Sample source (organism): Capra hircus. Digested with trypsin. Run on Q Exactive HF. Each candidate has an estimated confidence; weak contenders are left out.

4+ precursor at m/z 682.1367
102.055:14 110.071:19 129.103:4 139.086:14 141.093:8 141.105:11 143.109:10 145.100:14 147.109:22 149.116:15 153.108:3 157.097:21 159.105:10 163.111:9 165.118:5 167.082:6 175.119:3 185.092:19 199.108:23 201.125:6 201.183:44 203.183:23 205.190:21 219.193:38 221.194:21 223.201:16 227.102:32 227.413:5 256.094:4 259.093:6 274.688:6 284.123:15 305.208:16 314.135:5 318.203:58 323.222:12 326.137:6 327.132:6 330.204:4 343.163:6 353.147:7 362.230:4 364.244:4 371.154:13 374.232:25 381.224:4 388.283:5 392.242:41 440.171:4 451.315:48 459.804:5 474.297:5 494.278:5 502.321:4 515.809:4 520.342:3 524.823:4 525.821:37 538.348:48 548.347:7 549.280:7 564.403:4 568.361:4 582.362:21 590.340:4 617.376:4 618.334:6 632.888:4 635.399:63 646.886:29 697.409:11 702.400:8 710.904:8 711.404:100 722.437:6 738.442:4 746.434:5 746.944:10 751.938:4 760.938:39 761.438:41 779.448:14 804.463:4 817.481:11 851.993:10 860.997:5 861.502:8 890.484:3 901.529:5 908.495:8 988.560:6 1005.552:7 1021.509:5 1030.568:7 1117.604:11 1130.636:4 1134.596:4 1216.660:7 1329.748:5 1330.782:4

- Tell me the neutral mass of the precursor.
  Take the m/z, subtract 1.00728, multiply what remains by 4, and you get 2724.518 Da.

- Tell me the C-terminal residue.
  The residue is lysine (K).

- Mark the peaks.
  y1 at 451.32, y2 at 538.35, y3 at 635.40, y3^2 at 318.20, y4 at 722.44, y5 at 779.45, y6 at 908.50, y7 at 1005.55, b1 at 392.24, b3 at 618.33, b4^2 at 525.82, b5^2 at 582.36, b6^2 at 646.89, b7^2 at 711.40, b8^2 at 760.94, b9^2 at 817.48, b10^2 at 861.00, y2-H2O at 520.34, y5-H2O at 761.44, y5-H2O^2 at 381.22, y6-H2O at 890.48, b7-H2O^2 at 702.40, b8-H2O^2 at 751.94, b10-H2O^2 at 851.99, a1 at 364.24, a3 at 590.34, internal SP-CO at 157.10, internal SP-H2O at 167.08, internal SP at 185.09, internal PE-CO at 199.11, internal PE at 227.10, internal EE at 259.09, internal PEG at 284.12, internal SPE at 314.14, internal SPEG at 371.15, internal PEK(itraq8)IE at 901.53, internal PEK(itraq8)IEE at 1030.57, Imm-E at 102.06, tag ion at 305.21, b10^2 iso1 at 861.50

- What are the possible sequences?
  1. (itraq8)-SPEK(itraq8)IEEVLSPEGSPSK(itraq8) | 0.99